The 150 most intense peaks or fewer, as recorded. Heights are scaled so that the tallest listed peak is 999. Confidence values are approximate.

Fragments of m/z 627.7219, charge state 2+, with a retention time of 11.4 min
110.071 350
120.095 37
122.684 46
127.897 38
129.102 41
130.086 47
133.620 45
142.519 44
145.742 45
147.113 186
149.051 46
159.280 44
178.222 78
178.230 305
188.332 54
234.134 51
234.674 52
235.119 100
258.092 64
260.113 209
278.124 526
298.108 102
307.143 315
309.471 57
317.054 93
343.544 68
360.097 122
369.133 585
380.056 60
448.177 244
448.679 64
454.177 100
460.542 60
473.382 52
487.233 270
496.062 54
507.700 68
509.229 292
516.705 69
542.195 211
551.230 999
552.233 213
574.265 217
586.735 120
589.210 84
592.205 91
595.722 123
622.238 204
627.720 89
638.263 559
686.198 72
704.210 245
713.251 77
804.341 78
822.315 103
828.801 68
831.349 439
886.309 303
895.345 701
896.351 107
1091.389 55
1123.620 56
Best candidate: AC[Carbamidomethyl]HPC[Trioxidation]SPM[Oxidation]C[Carbamidomethyl]K - probable, 85%; or other - unlikely, 15%
Modified residues: carbamidomethylation on C2, trioxidation on C5, oxidation on M8 and carbamidomethylation on C9
Elemental formula: C46H75N15O18S4
Error: -0.4 ppm
Bond coverage: 7 of 9
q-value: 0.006
Protein: Receptor tyrosine-protein kinase erbB-2 (ERBB2, P04626)
Position in protein: 191-200
Observed mass: 1253.429 Da
Order taken from the database: C2-H3, P4-C5
Peak annotations: 110.07 Imm-H, 129.10 y(1)-H2O+, 130.09 y(1)-NH3+, 147.11 y(1)+, 235.12 int HP, 307.14 y(2)+, 369.13 b(3)+, 448.18 b(4)-H2O+, 454.18 y(3)+, 487.23 y(4)-CH4SO+, 551.23 y(4)+, 552.23 y(4)+ iso1, 574.27 y(5)-CH4SO+, 592.21 y(9)++, 595.72 precursor-CH4SO++, 627.72 precursor++, 638.26 y(5)+, 686.20 b(6)-H2O+, 704.21 b(6)+, 822.32 y(7)-CH4SO+, 886.31 y(7)+

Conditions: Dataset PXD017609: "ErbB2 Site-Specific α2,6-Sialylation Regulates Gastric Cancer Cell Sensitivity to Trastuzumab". The sample comes from Homo sapiens. The sample: material: ErbB2 immunoprecipitate, gel band. Enzyme used for proteolysis: trypsin. Instrument = Orbitrap Fusion; fragmentation = HCD.